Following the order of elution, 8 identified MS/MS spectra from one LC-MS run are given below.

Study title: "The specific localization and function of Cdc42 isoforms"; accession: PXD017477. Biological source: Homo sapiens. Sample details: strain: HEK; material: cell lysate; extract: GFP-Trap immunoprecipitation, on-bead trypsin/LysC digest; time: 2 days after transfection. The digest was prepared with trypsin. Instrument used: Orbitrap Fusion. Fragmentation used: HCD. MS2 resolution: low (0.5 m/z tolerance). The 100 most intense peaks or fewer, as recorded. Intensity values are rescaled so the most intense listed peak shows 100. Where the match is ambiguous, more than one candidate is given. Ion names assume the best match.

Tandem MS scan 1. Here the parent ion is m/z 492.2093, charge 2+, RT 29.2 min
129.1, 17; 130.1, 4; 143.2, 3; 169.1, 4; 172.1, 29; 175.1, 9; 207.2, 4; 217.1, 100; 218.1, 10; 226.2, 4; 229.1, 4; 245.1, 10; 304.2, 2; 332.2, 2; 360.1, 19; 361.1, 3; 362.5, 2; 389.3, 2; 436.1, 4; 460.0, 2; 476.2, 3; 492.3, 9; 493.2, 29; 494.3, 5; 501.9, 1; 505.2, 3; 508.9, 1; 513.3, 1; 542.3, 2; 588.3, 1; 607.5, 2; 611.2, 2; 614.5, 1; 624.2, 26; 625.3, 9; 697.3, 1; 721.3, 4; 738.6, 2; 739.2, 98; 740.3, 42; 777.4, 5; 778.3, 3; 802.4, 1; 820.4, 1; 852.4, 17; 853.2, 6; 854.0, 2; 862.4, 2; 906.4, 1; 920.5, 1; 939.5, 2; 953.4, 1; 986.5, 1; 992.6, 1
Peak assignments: 175.1 -> y1 +R; 436.1 -> y4 +SAC; 624.2 -> y6 +MG; 739.2 -> y7 +D; 852.4 -> y8 +I; 245.1 -> b2 +MI; 360.1 -> b3 +D; 476.2 -> y5-NH3; 721.3 -> y7-H2O; 217.1 -> a2; 361.1 -> b3 isotope; 625.3 -> y6 isotope; 740.3 -> y7 isotope; 853.2 -> y8 isotope
Suggested sequence: MIDMGSACR, 90%

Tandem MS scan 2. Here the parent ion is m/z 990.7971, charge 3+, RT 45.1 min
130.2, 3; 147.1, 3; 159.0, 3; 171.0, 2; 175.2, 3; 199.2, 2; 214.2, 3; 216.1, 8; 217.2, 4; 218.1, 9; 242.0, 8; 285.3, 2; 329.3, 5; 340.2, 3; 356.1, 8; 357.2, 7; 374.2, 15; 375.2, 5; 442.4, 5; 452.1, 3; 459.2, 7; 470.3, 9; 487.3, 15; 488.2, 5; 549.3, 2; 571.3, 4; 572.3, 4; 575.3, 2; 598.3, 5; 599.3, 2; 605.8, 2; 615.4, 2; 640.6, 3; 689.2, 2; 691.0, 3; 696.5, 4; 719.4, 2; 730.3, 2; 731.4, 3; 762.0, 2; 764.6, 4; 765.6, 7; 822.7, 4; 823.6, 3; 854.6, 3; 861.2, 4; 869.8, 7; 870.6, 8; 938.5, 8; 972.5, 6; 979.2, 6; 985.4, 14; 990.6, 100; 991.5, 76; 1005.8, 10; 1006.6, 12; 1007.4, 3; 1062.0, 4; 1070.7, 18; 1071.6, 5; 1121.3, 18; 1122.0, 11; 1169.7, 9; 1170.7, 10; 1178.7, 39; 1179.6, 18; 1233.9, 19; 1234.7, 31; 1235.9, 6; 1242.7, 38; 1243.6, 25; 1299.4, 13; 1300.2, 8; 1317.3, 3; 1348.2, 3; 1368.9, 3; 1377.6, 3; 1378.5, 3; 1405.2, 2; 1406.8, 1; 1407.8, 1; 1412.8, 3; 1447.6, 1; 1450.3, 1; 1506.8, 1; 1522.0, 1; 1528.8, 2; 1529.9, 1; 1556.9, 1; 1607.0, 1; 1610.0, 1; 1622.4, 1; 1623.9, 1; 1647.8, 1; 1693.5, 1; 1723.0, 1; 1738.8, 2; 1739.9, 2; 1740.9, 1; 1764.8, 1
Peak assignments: 147.1 -> y1 +K; 218.1 -> y2 +A; 575.3 -> y5 +VEE; 731.4 -> y6 +R; 696.5 -> y12++; 1528.8 -> y13 +H; 764.6 -> y13++; 1738.8 -> y15 +PL; 1005.8 -> y18++ +GNT; 1070.7 -> y19++ +E; 1121.3 -> y20++ +T; 1178.7 -> y21++ +D; 1242.7 -> y22++ +Q; 1299.4 -> y23++ +I; 1406.8 -> y25++ +TN; 938.5 -> y25+++; 1450.3 -> y26++ +S; 159.0 -> b2 +AS; 374.2 -> b4 +TN; 487.3 -> b5 +I; 615.4 -> b6 +Q; 730.3 -> b7 +D; 1412.8 -> b26++; 130.2 -> y1-NH3; 329.3 -> y3-H2O; 972.5 -> y8-NH3; 1169.7 -> y21-H2O++; 242.0 -> b3-H2O; 356.1 -> b4-H2O; 470.3 -> b5-NH3; 598.3 -> b6-NH3; 375.2 -> b4 isotope; 488.2 -> b5 isotope; 599.3 -> b6-NH3 isotope; 1529.9 -> y13 isotope; 1739.9 -> y15 isotope
Suggested sequence: ASTNIQDTEGNTPLHLACDEERVEEAK, 90%

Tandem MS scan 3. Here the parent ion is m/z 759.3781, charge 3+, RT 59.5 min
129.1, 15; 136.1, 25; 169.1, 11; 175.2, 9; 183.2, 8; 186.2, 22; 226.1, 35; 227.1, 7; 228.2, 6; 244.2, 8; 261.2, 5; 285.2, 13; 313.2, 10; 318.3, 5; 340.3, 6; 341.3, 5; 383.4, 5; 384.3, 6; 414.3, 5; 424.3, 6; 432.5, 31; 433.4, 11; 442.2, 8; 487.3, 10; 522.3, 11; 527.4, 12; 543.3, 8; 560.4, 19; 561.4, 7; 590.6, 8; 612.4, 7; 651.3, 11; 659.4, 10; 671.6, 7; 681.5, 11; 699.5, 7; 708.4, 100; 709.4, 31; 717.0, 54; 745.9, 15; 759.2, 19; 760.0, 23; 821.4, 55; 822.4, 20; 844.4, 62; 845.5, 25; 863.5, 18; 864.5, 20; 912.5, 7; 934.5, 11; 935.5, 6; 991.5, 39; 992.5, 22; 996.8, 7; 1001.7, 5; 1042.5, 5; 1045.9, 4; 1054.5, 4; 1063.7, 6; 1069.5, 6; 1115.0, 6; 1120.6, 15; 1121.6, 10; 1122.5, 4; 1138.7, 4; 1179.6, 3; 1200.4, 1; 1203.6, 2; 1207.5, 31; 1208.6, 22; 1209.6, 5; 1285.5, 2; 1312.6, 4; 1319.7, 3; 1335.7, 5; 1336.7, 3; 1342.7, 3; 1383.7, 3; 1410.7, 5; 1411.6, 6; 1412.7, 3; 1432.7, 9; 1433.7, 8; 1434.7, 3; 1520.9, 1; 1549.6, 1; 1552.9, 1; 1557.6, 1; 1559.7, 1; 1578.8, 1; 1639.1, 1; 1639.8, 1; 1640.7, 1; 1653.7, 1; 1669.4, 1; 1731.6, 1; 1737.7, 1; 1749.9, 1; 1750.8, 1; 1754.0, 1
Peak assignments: 175.2 -> y1 +R; 522.3 -> y4 +CMI; 651.3 -> y5 +E; 708.4 -> y6 +G; 821.4 -> y7 +L; 934.5 -> y8 +L; 991.5 -> y9 +G; 1120.6 -> y10 +E; 1207.5 -> y11 +S; 1335.7 -> y12 +Q; 1432.7 -> y13 +P; 717.0 -> y13++; 1749.9 -> y16 +PGY; 996.8 -> y18++ +KN; 1045.9 -> y19++ +V; 186.2 -> b2 +GQ; 285.2 -> b3 +V; 527.4 -> b5 +KN; 681.5 -> b7 +PG; 844.4 -> b8 +Y; 1069.5 -> b10 +PQ; 1342.7 -> b13 +SEG; 659.4 -> y12-H2O++; 169.1 -> b2-NH3; 1138.7 -> b11-H2O; 1042.5 -> b20-H2O++; 136.1 -> immonium Y; 709.4 -> y6 isotope; 822.4 -> y7 isotope; 845.5 -> b8 isotope; 935.5 -> y8 isotope; 992.5 -> y9 isotope; 1121.6 -> y10 isotope; 1208.6 -> y11 isotope; 1336.7 -> y12 isotope; 1433.7 -> y13 isotope; 1750.8 -> y16 isotope
Suggested sequence: GQVKNPGYPQSEGLLGECMIR, 90%

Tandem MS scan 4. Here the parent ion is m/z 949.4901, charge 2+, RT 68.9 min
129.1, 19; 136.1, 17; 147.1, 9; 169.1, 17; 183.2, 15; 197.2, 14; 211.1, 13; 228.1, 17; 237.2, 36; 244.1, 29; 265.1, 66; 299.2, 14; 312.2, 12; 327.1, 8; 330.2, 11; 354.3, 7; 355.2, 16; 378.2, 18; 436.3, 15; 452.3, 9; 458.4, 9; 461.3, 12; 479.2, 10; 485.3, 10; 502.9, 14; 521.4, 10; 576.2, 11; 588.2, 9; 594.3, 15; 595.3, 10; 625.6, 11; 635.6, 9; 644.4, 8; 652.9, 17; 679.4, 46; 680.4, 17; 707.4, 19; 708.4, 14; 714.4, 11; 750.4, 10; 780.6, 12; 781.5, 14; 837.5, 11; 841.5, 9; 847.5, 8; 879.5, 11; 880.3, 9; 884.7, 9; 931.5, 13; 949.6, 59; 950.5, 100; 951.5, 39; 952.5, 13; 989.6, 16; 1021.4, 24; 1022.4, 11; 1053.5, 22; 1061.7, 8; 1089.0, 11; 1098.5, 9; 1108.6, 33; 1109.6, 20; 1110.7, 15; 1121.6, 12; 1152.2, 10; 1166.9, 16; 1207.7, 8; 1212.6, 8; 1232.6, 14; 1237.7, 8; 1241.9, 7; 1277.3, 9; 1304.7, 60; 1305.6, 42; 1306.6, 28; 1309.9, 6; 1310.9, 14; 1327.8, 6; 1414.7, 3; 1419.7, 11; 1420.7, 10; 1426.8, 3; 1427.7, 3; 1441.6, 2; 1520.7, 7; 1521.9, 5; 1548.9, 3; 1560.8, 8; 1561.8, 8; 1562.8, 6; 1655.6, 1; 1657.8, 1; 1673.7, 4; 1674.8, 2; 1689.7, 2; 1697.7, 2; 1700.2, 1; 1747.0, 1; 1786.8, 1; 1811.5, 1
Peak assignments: 147.1 -> y1 +K; 244.1 -> y2 +P; 485.3 -> y4 +LQ; 679.4 -> y6 +PP; 750.4 -> y7 +A; 1021.4 -> y10 +APC; 1108.6 -> y11 +S; 1207.7 -> y12 +V; 1304.7 -> y13 +P; 652.9 -> y13++; 1419.7 -> y14 +D; 1520.7 -> y15 +T; 265.1 -> b2 +TY; 378.2 -> b3 +I; 479.2 -> b4 +T; 594.3 -> b5 +D; 129.1 -> y1-H2O; 354.3 -> y3-H2O; 355.2 -> y3-NH3; 461.3 -> b4-H2O; 576.2 -> b5-H2O; 237.2 -> a2; 136.1 -> immonium Y; 680.4 -> y6 isotope; 1022.4 -> y10 isotope; 1109.6 -> y11 isotope; 1305.6 -> y13 isotope; 1420.7 -> y14 isotope; 1521.9 -> y15 isotope
Suggested sequence: TYITDPVSAPCAPPLQPK, 90%

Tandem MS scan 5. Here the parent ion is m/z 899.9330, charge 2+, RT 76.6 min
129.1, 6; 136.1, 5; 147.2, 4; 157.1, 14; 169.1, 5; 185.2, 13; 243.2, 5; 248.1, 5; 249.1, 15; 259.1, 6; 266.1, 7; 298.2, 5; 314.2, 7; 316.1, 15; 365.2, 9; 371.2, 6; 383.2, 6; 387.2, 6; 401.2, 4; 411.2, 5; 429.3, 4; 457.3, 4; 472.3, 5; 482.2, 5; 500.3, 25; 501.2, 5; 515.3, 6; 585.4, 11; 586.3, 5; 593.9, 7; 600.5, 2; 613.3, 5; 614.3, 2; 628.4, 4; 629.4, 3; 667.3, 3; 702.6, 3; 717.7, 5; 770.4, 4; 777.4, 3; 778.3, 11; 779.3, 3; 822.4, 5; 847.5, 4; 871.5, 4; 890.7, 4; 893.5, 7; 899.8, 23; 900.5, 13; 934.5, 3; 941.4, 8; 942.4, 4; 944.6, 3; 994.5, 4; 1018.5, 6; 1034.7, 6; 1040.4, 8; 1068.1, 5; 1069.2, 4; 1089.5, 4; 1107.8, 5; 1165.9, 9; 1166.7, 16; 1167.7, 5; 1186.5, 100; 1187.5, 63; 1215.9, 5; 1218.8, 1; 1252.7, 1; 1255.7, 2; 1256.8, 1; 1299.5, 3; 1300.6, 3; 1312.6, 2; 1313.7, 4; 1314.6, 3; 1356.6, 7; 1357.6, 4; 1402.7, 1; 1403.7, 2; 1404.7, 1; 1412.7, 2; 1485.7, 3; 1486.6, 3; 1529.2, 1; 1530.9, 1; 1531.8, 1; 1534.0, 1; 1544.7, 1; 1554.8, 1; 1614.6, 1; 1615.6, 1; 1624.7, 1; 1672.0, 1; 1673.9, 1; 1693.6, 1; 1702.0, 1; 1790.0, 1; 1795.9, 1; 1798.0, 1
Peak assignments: 147.2 -> y1 +K; 667.3 -> y5; 770.4 -> y6 +C; 871.5 -> y7 +T; 1018.5 -> y8 +F; 1089.5 -> y9 +A; 1186.5 -> y10 +P; 593.9 -> y10++; 1356.6 -> y12 +GI; 1485.7 -> y13 +E; 185.2 -> b2 +AI; 314.2 -> b3 +E; 500.3 -> b5 +EG; 613.3 -> b6 +I; 129.1 -> y1-H2O; 482.2 -> b5-H2O; 157.1 -> a2; 472.3 -> a5; 585.4 -> a6; 136.1 -> immonium Y; 501.2 -> b5 isotope; 614.3 -> b6 isotope; 1187.5 -> y10 isotope; 1357.6 -> y12 isotope; 1486.6 -> y13 isotope
Suggested sequence: AIEEGIPAFTCEEYVK, 90%

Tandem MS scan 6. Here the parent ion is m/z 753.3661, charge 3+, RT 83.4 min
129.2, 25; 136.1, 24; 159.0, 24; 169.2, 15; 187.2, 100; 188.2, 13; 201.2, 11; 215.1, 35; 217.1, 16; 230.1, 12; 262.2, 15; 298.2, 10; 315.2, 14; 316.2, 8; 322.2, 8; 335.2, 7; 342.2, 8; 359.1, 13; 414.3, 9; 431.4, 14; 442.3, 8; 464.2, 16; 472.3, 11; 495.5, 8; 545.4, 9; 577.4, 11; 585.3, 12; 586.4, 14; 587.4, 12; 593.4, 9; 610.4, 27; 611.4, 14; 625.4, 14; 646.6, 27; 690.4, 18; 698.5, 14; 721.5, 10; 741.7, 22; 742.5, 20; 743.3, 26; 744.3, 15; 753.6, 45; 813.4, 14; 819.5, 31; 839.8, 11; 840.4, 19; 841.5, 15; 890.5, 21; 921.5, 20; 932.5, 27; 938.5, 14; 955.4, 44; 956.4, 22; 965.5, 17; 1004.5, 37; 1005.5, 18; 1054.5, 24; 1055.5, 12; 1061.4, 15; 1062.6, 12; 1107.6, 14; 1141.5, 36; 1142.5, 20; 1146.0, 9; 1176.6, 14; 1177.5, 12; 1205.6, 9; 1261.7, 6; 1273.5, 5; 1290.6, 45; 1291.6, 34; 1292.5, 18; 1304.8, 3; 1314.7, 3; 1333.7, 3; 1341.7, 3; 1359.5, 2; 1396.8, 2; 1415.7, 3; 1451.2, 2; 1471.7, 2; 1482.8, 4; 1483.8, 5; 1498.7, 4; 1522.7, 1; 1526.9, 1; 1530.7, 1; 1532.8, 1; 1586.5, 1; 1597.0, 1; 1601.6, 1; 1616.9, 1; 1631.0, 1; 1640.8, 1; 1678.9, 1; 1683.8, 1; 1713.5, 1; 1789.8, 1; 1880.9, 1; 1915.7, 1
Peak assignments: 322.2 -> y2 +FR; 625.4 -> y5 +CSL; 840.4 -> y7 +NT; 955.4 -> y8 +D; 1054.5 -> y9 +V; 1141.5 -> y10 +S; 187.2 -> b2 +SV; 472.3 -> b4 +RE; 743.3 -> b7 +DGV; 890.5 -> b8 +F; 1004.5 -> b9 +N; 1532.8 -> b14; 1498.7 -> y13-NH3; 159.0 -> a2; 315.2 -> a3; 744.3 -> b7 isotope; 956.4 -> y8 isotope; 1005.5 -> b9 isotope; 1055.5 -> y9 isotope; 1142.5 -> y10 isotope
Suggested sequence: SVREDGVFNISVDNTCSLFR, 90%

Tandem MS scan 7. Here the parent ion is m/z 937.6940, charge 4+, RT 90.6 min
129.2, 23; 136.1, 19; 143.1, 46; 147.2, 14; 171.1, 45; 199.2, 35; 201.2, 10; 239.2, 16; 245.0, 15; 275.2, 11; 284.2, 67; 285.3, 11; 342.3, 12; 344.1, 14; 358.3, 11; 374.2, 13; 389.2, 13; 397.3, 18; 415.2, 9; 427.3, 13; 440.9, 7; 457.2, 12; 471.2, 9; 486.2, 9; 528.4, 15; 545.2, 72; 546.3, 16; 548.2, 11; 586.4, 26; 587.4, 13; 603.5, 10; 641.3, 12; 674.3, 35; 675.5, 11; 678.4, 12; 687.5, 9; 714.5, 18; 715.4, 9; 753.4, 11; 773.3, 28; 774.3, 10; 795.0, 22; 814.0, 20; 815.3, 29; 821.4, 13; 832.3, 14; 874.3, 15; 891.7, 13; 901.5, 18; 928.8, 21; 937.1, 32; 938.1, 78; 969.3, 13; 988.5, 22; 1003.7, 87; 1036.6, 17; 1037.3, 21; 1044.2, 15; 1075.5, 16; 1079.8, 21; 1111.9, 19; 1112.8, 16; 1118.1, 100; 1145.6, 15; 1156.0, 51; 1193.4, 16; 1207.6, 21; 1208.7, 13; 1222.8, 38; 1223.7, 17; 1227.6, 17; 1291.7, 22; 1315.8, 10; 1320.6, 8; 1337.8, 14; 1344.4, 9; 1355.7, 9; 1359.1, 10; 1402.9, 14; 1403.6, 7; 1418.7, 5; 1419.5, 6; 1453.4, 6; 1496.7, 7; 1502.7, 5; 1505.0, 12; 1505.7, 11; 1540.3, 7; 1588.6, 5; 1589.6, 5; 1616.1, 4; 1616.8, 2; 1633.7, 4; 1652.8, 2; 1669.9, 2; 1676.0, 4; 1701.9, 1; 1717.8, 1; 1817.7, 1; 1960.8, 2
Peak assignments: 147.2 -> y1 +K; 275.2 -> y2 +Q; 374.2 -> y3 +V; 821.4 -> y7; 1227.6 -> y10 +DQY; 1355.7 -> y11 +K; 678.4 -> y11++; 1145.6 -> y19++; 1222.8 -> y21++ +GP; 1402.9 -> y24++ +MND; 1453.4 -> y25++ +T; 969.3 -> y25+++; 1505.0 -> y26++ +C; 1003.7 -> y26+++; 1036.6 -> y27+++ +V; 1079.8 -> y28+++ +E; 1118.1 -> y29+++ +D; 1156.0 -> y30+++ +I; 1193.4 -> y31+++ +L; 171.1 -> b2 +AV; 284.2 -> b3 +L; 397.3 -> b4 +I; 199.2 -> b4++; 641.3 -> b6 +DE; 1075.5 -> b10; 143.1 -> a2; 136.1 -> immonium Y
Suggested sequence: AVLIDEVCTMNDGPHSALYTMMKDQYANYVVQK, 90%

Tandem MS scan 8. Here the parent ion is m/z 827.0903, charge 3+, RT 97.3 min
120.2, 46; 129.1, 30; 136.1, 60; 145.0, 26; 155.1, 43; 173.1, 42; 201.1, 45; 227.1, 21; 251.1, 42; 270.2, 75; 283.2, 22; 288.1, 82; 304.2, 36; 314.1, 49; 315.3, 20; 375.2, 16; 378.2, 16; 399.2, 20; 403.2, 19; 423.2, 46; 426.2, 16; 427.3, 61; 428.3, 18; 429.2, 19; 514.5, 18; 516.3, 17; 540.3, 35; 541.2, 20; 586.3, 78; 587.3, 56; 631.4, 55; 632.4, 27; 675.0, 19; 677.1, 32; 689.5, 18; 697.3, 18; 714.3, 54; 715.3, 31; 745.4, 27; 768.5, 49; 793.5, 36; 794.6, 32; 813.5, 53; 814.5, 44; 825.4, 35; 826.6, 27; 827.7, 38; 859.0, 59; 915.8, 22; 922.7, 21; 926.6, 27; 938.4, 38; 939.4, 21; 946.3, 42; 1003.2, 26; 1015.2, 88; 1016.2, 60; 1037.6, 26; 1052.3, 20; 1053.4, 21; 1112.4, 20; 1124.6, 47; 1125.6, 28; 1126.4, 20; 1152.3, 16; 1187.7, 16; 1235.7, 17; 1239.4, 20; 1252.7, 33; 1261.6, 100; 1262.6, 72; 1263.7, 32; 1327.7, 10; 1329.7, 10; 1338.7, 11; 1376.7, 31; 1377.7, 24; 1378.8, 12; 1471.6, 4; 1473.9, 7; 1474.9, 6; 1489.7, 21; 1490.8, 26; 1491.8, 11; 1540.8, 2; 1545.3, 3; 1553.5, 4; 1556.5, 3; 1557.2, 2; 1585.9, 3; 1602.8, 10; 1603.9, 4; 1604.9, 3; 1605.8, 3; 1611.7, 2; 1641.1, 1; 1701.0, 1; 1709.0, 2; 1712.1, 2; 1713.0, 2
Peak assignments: 793.5 -> y6; 922.7 -> y7 +E; 1261.6 -> y10 +PQN; 631.4 -> y10++; 1376.7 -> y11 +D; 1489.7 -> y12 +L; 745.4 -> y12++; 1602.8 -> y13 +I; 1015.2 -> y17++; 677.1 -> y17+++; 173.1 -> b2 +AT; 288.1 -> b3 +D; 129.1 -> y1-H2O; 399.2 -> y3-NH3; 1585.9 -> y13-NH3; 155.1 -> b2-H2O; 1540.8 -> b14-NH3; 145.0 -> a2; 120.2 -> immonium F; 136.1 -> immonium Y; 1262.6 -> y10 isotope; 1377.7 -> y11 isotope; 1603.9 -> y13 isotope
Suggested sequence: ATDYPCLLILDPQNEFETLRK, 90%